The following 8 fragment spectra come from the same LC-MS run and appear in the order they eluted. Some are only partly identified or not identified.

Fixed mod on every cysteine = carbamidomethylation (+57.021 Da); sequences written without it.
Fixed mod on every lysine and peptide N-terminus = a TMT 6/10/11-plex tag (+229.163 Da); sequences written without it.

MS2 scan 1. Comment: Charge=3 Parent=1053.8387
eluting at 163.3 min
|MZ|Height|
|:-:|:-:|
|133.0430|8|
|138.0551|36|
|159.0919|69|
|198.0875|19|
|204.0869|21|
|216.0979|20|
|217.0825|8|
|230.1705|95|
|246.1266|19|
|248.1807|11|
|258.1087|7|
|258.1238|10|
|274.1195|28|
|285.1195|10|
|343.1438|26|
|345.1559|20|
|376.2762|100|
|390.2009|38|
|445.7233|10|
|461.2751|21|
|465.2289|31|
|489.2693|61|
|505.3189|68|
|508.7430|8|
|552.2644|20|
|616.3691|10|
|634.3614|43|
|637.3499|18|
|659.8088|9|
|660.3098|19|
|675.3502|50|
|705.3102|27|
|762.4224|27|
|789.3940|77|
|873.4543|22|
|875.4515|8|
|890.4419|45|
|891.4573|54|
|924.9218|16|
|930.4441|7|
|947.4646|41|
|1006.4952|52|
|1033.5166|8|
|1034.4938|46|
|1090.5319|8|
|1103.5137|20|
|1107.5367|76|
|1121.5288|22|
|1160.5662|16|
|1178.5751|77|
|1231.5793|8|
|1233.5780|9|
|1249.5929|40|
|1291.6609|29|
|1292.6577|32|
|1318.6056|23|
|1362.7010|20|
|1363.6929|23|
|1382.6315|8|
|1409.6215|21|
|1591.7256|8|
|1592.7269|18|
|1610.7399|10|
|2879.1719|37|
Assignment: CVWNTGSSQCISWALATDEQEEK picked at isotope +2 (0.99)
Marked peaks: imm(C(cam)) at 133.0430, imm(W) at 159.0919, NT-H2O internal at 198.0875, NT internal at 216.0979, TD internal at 217.0825, cleaved tag at 230.1705, SW-CO internal at 246.1266, EQ internal at 258.1087, WA internal at 258.1238, SW internal at 274.1195, SWA internal at 345.1559, y1 at 376.2762, b1 at 390.2009, a2 at 461.2751, b2 at 489.2693, y2 at 505.3189, y3 at 634.3614, b3 at 675.3502, y4 at 762.4224, b4 at 789.3940, y5-H2O at 873.4543, b5 at 890.4419, y5 at 891.4573, b6-NH3 at 930.4441, b6 at 947.4646, y6 at 1006.4952, b7 at 1034.4938, b8-H2O at 1103.5137, y7 at 1107.5367, b8 at 1121.5288, y8-H2O at 1160.5662, y8 at 1178.5751, b9-H2O at 1231.5793, y20-NH3²⁺ at 1233.5780, b9 at 1249.5929, y9 at 1291.6609, y9 iso1 at 1292.6577, y10 at 1362.7010, y10 iso1 at 1363.6929, b10 at 1409.6215, b12-H2O at 1591.7256, b12-H2O iso1 at 1592.7269

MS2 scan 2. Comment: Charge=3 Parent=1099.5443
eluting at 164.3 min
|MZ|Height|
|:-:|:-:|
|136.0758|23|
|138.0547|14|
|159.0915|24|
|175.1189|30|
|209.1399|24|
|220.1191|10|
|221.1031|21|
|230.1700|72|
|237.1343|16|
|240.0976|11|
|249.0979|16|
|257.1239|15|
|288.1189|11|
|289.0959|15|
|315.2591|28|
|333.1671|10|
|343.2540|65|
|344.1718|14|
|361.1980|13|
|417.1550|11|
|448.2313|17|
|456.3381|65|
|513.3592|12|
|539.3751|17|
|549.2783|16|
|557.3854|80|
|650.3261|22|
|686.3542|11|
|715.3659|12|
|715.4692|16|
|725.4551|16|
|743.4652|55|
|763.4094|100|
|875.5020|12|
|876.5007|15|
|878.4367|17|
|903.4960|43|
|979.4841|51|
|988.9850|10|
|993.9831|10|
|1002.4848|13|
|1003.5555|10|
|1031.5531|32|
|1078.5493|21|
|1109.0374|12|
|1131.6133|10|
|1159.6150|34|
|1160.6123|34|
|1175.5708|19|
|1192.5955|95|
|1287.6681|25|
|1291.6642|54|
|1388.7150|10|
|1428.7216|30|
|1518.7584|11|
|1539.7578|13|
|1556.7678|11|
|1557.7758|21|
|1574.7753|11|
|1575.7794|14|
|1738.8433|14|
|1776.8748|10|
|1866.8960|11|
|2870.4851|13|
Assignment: LLTWCQQQTEGYQ[Deamidated]HVNVTDLTTSWR picked at isotope +2 (0.50); alternatively LLTWCQQQTEGYQHVNVTDLTTSWR picked at isotope +3 (0.25); alternatively LLTWCQQQ[Deamidated]TEGYQHVNVTDLTTSWR picked at isotope +2 (0.10)
A deamidated peptide is hard to tell from a heavier isotope of the unmodified one.
Marked peaks for the leading candidate: imm(Y) at 136.0758, imm(W) at 159.0915, y1 at 175.1189, HV-CO internal at 209.1399, cleaved tag at 230.1700, HV internal at 237.1343, QQ internal at 257.1239, TEG internal at 288.1189, CQ internal at 289.0959, a1 at 315.2591, b1 at 343.2540, y2-NH3 at 344.1718, y2 at 361.1980, CQQ internal at 417.1550, y3 at 448.2313, b2 at 456.3381, b3-H2O at 539.3751, y4 at 549.2783, b3 at 557.3854, y5 at 650.3261, a4 at 715.4692, b4-H2O at 725.4551, b4 at 743.4652, y6 at 763.4094, a5 at 875.5020, a5 iso1 at 876.5007, y7 at 878.4367, b5 at 903.4960, y8 at 979.4841, b14²⁺ at 1002.4848, a6 at 1003.5555, b6 at 1031.5531, y9 at 1078.5493, b16²⁺ at 1109.0374, a7 at 1131.6133, b7 at 1159.6150, b7 iso1 at 1160.6123, y10-NH3 at 1175.5708, y10 at 1192.5955, b8 at 1287.6681, y11 at 1291.6642, b9 at 1388.7150, y12 at 1428.7216, y13-H2O at 1539.7578, b11-H2O at 1556.7678, y13 at 1557.7758, b11 at 1574.7753, b11 iso1 at 1575.7794, b13 at 1866.8960

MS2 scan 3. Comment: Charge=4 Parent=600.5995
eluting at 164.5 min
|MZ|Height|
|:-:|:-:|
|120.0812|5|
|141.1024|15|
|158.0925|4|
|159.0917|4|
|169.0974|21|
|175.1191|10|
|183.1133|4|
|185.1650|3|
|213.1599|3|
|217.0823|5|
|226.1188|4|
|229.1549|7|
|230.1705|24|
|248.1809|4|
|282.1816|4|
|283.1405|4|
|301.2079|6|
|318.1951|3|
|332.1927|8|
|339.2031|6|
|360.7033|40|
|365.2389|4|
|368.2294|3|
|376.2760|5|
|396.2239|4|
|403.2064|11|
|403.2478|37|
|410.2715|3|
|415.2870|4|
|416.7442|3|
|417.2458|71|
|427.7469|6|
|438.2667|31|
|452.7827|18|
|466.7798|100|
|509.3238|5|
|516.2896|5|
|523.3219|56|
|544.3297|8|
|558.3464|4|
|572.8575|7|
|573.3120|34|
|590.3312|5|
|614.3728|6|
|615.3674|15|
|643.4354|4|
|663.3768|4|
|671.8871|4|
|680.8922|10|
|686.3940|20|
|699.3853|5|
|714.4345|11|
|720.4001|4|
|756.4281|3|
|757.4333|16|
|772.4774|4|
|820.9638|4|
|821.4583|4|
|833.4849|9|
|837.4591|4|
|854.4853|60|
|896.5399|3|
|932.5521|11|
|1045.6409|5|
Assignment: AHPQGLVLVTDAIPALGLGNGR picked at isotope +1 (0.99)
Marked peaks: PA-CO internal at 141.1024, y1-NH3 at 158.0925, PA internal at 169.0974, y1 at 175.1191, LV-CO internal at 185.1650, LV internal at 213.1599, TD internal at 217.0823, PQ internal at 226.1188, cleaved tag at 230.1705, AIP internal at 282.1816, PQG internal at 283.1405, b1 at 301.2079, b4²⁺ at 332.1927, PALG internal at 339.2031, b5²⁺ at 360.7033, PQGL internal at 396.2239, y4 at 403.2064, a2 at 410.2715, b6²⁺ at 417.2458, y9²⁺ at 427.7469, b2 at 438.2667, b7²⁺ at 466.7798, y5 at 516.2896, b8²⁺ at 523.3219, b9²⁺ at 572.8575, y6 at 573.3120, b10-H2O²⁺ at 614.3728, b4 at 663.3768, b11-H2O²⁺ at 671.8871, b11²⁺ at 680.8922, y7 at 686.3940, b5 at 720.4001, y8 at 757.4333, b6 at 833.4849, y9-NH3 at 837.4591, y9 at 854.4853, b7 at 932.5521, b8 at 1045.6409

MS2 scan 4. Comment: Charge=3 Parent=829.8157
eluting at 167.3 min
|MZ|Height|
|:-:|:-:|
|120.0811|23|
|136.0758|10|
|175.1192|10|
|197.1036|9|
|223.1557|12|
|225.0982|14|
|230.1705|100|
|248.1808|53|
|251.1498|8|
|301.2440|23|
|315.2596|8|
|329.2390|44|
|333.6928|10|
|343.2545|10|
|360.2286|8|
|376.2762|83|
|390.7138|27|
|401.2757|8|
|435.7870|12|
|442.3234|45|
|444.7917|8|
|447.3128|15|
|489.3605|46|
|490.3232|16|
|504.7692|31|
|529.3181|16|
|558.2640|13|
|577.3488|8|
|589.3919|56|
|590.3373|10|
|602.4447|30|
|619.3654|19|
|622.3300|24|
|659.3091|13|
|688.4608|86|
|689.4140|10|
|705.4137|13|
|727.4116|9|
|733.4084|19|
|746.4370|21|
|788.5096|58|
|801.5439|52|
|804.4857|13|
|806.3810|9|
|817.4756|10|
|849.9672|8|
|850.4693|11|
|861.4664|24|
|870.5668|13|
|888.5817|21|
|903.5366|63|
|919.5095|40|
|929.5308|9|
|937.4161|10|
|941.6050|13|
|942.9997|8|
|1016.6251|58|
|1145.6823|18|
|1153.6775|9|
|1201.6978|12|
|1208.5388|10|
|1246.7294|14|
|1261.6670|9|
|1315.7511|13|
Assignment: VIFVISAGETSHLDGEILK picked at isotope +1 (0.99)
Marked peaks: imm(F) at 120.0811, SH-CO internal at 197.1036, HL-CO internal at 223.1557, SH internal at 225.0982, cleaved tag at 230.1705, HL internal at 251.1498, a1 at 301.2440, b1 at 329.2390, IFV internal at 360.2286, y1 at 376.2762, b2 at 442.3234, y2 at 489.3605, y8²⁺ at 577.3488, b3 at 589.3919, y3 at 602.4447, b4 at 688.4608, y5 at 788.5096, b5 at 801.5439, b14²⁺ at 849.9672, b14²⁺ iso1 at 850.4693, b6-H2O at 870.5668, b6 at 888.5817, y6 at 903.5366, b7-H2O at 941.6050, b16²⁺ at 942.9997, b9 at 1145.6823, y8 at 1153.6775, b10 at 1246.7294, b11-H2O at 1315.7511

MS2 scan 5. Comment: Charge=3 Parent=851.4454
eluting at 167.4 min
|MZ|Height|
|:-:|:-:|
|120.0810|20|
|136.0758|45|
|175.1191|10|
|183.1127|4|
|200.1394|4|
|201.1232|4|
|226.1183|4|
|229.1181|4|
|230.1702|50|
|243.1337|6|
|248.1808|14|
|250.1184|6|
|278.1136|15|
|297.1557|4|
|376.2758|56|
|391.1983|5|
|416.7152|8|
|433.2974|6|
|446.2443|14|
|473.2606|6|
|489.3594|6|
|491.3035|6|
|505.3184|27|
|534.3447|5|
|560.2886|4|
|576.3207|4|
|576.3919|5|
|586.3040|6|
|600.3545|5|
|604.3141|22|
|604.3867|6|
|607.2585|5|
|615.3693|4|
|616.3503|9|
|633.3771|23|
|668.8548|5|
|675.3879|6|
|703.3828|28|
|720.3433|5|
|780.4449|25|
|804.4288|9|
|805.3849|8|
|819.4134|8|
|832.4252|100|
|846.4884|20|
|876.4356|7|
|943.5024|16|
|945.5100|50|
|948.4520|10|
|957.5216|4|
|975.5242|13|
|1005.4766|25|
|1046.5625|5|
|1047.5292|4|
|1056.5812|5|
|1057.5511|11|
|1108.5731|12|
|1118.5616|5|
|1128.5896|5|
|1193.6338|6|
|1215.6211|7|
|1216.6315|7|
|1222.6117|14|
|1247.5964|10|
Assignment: VTT[Formyl]MDAELEFAIQPNTTGK (0.40); alternatively VT[Formyl]TMDAELEFAIQPNTTGK (0.40)
Same sequence; the site is what is uncertain.
Marked peaks for the leading candidate: imm(F) at 120.0810, cleaved tag at 230.1702, y1 at 376.2758, y2 at 433.2974, y3 at 534.3447, y6 at 846.4884, b6 at 876.4356, y7-NH3 at 957.5216, b7 at 1005.4766, b8 at 1118.5616, b9 at 1247.5964

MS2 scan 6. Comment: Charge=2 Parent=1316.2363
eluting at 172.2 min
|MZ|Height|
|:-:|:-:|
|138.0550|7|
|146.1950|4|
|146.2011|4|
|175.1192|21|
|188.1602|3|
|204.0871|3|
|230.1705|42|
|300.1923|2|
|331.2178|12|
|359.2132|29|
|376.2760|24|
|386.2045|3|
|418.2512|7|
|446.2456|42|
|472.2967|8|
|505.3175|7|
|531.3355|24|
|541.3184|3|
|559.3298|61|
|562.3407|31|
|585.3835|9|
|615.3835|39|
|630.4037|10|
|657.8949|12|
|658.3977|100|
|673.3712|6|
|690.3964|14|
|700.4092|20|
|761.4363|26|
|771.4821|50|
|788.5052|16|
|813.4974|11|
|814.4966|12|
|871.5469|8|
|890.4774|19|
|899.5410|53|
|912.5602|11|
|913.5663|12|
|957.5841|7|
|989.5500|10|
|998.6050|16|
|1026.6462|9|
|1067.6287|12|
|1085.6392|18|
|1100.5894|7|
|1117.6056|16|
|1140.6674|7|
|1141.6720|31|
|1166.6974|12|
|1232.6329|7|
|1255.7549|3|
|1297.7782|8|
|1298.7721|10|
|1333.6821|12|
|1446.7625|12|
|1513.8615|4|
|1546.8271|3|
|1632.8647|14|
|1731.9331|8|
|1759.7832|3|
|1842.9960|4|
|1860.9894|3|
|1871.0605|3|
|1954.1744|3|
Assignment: ESLVLQVSVLTDQVEAQGEK picked at isotope +1 (0.99)
Marked peaks: cleaved tag at 230.1705, SLV internal at 300.1923, a1 at 331.2178, b1 at 359.2132, y1 at 376.2760, a2 at 418.2512, b2 at 446.2456, y2 at 505.3175, a3 at 531.3355, b3-H2O at 541.3184, b3 at 559.3298, y3 at 562.3407, a4 at 630.4037, b4 at 658.3977, y4-NH3 at 673.3712, y4 at 690.3964, y5 at 761.4363, b5 at 771.4821, a6 at 871.5469, y6 at 890.4774, b6 at 899.5410, y7 at 989.5500, b7 at 998.6050, b8-H2O at 1067.6287, b8 at 1085.6392, y8-NH3 at 1100.5894, y8 at 1117.6056, b9-H2O at 1166.6974, y9 at 1232.6329, y10 at 1333.6821, y11 at 1446.7625, b12 at 1513.8615, y13 at 1632.8647, y14 at 1731.9331

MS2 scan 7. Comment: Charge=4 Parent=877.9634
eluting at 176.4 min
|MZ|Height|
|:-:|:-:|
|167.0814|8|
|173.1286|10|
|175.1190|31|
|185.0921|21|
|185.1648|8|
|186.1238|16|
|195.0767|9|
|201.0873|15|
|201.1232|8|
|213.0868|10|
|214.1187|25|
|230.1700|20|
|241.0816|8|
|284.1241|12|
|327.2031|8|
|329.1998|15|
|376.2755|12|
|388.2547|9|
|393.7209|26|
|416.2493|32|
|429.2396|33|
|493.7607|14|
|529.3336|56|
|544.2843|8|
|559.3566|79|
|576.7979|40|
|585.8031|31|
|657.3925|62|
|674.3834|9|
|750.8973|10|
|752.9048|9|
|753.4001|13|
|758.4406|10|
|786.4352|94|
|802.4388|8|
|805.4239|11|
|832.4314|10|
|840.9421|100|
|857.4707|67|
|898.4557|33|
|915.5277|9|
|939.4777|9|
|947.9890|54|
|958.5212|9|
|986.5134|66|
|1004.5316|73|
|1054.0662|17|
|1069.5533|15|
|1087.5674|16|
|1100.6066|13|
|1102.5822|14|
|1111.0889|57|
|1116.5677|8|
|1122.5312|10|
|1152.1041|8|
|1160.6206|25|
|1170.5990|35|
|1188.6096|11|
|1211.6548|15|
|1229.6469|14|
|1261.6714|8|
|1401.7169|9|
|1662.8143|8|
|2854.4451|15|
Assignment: WIQEAETTVNVLVDASHRENALQDSILAR picked at isotope +1 (0.99)
Marked peaks: TV-CO internal at 173.1286, y1 at 175.1190, VN-CO internal at 186.1238, EA internal at 201.0873, TV internal at 201.1232, VN internal at 214.1187, cleaved tag at 230.1700, NVL internal at 327.2031, a1 at 388.2547, b1 at 416.2493, b2 at 529.3336, y5 at 559.3566, b3 at 657.3925, y6 at 674.3834, y13-H2O²⁺ at 752.9048, y13-NH3²⁺ at 753.4001, a4 at 758.4406, b4 at 786.4352, y7 at 802.4388, y14²⁺ at 805.4239, y15-NH3²⁺ at 832.4314, y15²⁺ at 840.9421, b5 at 857.4707, y16²⁺ at 898.4557, y8 at 915.5277, y17-NH3²⁺ at 939.4777, y17²⁺ at 947.9890, a6 at 958.5212, b6 at 986.5134, y18²⁺ at 1004.5316, y19²⁺ at 1054.0662, b7-H2O at 1069.5533, b7 at 1087.5674, y10 at 1100.6066, y20-NH3²⁺ at 1102.5822, y20²⁺ at 1111.0889, y21-NH3²⁺ at 1152.1041, y21²⁺ at 1160.6206, b8-H2O at 1170.5990, b8 at 1188.6096, y11 at 1229.6469, y23²⁺ at 1261.6714, b10 at 1401.7169

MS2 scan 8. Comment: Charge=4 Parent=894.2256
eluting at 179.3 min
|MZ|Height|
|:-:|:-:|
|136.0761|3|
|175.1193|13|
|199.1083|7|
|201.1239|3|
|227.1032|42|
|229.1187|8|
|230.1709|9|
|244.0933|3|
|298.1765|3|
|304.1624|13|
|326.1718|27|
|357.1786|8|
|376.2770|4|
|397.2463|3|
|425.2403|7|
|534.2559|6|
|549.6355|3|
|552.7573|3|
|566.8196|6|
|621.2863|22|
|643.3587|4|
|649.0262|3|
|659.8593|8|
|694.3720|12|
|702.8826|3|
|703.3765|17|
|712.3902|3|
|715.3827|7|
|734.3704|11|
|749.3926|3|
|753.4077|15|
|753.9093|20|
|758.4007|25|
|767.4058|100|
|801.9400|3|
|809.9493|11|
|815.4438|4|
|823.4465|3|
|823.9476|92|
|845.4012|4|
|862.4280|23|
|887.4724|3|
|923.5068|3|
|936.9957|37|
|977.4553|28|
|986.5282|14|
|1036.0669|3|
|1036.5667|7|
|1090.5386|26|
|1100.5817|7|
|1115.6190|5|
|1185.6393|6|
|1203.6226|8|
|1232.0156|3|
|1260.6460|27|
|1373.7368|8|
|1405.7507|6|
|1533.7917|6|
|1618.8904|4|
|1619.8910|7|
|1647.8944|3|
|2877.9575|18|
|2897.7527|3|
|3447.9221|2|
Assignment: SYRPAQVTWSQLPEVVELGILDQLSTEER picked at isotope +1 (0.99)
Marked peaks: imm(Y) at 136.0761, y1 at 175.1193, PE-CO internal at 199.1083, VT internal at 201.1239, PE internal at 227.1032, EV internal at 229.1187, cleaved tag at 230.1709, DQ internal at 244.0933, y2 at 304.1624, PEV internal at 326.1718, LDQ internal at 357.1786, PEVV internal at 425.2403, y4 at 534.2559, b8²⁺ at 566.8196, y5 at 621.2863, b9²⁺ at 659.8593, b10-H2O²⁺ at 694.3720, b10²⁺ at 703.3765, y6 at 734.3704, b11-H2O²⁺ at 758.4007, b11²⁺ at 767.4058, b12²⁺ at 823.9476, y7-NH3 at 845.4012, y7 at 862.4280, b14²⁺ at 936.9957, y8 at 977.4553, b15²⁺ at 986.5282, b16²⁺ at 1036.0669, b16²⁺ iso1 at 1036.5667, y9 at 1090.5386, b17²⁺ at 1100.5817, b19²⁺ at 1185.6393, y10 at 1203.6226, y11 at 1260.6460, y12 at 1373.7368, b10 at 1405.7507, b11 at 1533.7917

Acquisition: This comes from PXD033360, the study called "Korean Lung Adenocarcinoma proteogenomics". The biological material was derived from Homo sapiens. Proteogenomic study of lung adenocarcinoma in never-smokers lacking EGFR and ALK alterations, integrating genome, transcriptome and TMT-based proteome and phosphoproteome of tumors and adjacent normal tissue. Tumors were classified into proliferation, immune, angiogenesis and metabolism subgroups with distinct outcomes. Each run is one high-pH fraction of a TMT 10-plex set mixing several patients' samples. Sample details: material: lung tissue; clinical group: never-smoker lung adenocarcinoma without EGFR or ALK alteration; extract: tryptic peptides, high-pH reversed-phase fraction, global proteome; fraction: 16. Digestion: trypsin. Mass spectrometer Q Exactive, fragmentation HCD.